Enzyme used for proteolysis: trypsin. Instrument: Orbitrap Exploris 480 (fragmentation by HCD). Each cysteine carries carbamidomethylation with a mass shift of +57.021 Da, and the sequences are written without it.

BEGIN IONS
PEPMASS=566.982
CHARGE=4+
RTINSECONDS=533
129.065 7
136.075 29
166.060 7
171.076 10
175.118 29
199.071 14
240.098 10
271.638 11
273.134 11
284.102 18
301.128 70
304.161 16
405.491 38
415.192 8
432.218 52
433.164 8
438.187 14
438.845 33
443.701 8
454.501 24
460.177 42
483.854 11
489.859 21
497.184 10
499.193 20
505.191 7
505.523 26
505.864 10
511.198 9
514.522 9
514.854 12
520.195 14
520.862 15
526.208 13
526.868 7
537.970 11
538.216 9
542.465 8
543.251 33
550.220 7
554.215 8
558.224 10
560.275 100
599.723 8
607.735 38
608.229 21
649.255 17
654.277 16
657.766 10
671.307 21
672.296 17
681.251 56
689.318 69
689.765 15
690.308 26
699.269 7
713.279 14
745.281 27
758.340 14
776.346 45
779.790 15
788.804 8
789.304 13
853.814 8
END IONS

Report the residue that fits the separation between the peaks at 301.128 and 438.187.
Taking the difference yields 137.059, in agreement with histidine (H), residue mass 137.059.

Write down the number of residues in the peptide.
17 amino acid residues.

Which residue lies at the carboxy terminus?
Arginine, R.

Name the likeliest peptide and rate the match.
YHHM(ox)QDRDDM(ox)QSEQQER, probability 99%

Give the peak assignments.
y1: 175.118
y2: 304.161
y3: 432.218
y4: 560.275
y5: 689.318
y6: 776.346
b2: 301.128
b3: 438.187
b5: 713.279
b8 2+: 550.220
b9 2+: 607.735
b9 3+: 405.491
b10 2+: 681.251
b10 3+: 454.501
b11 2+: 745.281
b11 3+: 497.184
b12 2+: 788.804
y3-NH3: 415.192
y4-NH3: 543.251
y4-H2O 2+: 271.638
y5-H2O: 671.307
y5-NH3: 672.296
y6-H2O: 758.340
y7-H2O 2+: 443.701
b12-H2O 2+: 779.790
a2: 273.134
Imm-Y: 136.075
b12 2+ isotope: 789.304

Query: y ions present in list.
y1, y2, y3, y4, y5 and y6.